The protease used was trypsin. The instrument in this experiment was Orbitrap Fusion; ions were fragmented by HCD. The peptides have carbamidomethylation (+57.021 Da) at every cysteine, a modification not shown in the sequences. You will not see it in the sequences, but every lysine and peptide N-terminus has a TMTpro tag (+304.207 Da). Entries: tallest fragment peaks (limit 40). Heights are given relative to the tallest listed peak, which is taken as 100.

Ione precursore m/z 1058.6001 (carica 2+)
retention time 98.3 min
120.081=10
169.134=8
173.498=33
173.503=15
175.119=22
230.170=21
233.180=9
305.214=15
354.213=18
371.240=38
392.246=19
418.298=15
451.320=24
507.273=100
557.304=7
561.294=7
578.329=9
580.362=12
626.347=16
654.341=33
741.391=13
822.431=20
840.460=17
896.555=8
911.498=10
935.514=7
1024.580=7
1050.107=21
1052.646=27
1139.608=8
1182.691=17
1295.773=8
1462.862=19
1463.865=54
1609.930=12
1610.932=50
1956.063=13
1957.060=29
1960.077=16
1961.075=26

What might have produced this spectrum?
SDFPAIEGVLLLGEPVR
How sure: high, 99%

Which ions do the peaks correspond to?
Imm-F 120.081 | y1 175.119 | intact tag 305.214 | y3-NH3 354.213 | y3 371.240 | b1 392.246 | b2 507.273 | y5 557.304 | a3 626.347 | b3 654.341 | b5 822.431 | y8 896.555 | b6 935.514 | y10 1052.646 | y14 1462.862 | y15 1609.930

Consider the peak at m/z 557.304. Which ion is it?
The signal at m/z 557.304 corresponds to y5, namely the last 5 residues (GEPVR), charge 1+.